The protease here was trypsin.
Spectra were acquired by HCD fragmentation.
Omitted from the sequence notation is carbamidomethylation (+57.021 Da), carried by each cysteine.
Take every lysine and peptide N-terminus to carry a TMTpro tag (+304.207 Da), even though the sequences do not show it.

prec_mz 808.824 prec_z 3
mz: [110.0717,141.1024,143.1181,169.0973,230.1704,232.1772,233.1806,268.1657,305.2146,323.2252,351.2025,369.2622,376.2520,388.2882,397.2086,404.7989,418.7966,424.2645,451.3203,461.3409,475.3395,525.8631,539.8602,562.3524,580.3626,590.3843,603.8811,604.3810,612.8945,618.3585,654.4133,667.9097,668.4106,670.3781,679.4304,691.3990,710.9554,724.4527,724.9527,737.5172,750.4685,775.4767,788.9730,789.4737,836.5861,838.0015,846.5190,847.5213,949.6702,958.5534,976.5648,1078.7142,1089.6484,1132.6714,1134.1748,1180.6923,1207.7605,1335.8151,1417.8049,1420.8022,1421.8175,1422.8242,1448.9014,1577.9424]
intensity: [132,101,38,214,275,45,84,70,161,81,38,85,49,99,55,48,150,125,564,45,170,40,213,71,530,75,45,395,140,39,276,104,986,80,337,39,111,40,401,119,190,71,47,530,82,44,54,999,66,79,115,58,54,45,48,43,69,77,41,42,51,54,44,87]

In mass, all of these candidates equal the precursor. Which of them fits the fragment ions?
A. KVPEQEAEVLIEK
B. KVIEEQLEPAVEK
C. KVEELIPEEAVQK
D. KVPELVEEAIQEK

Choice B (KVIEEQLEPAVEK). Matching the b and y ions to the spectrum gives 6 for A, 25 for B, 7 for C and 6 for D.

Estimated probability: 0.99
Annotation: 451.3203 is y1; 580.3626 is y2; 679.4304 is y3; 750.4685 is y4; 847.5213 is y5; 424.2645 is y5++; 976.5648 is y6; 1089.6484 is y7; 737.5172 is b1; 369.2622 is b1++; 836.5861 is b2; 418.7966 is b2++; 949.6702 is b3; 475.3395 is b3++; 1078.7142 is b4; 539.8602 is b4++; 1207.7605 is b5; 604.3810 is b5++; 1335.8151 is b6; 668.4106 is b6++; 1448.9014 is b7; 724.9527 is b7++; 1577.9424 is b8; 789.4737 is b8++; 838.0015 is b9++; 562.3524 is y2-H2O; 958.5534 is y6-H2O; 141.1024 is internal PA-CO; 169.0973 is internal PA; 268.1657 is internal PAV; 397.2086 is internal EPAV; 305.2146 is whole tag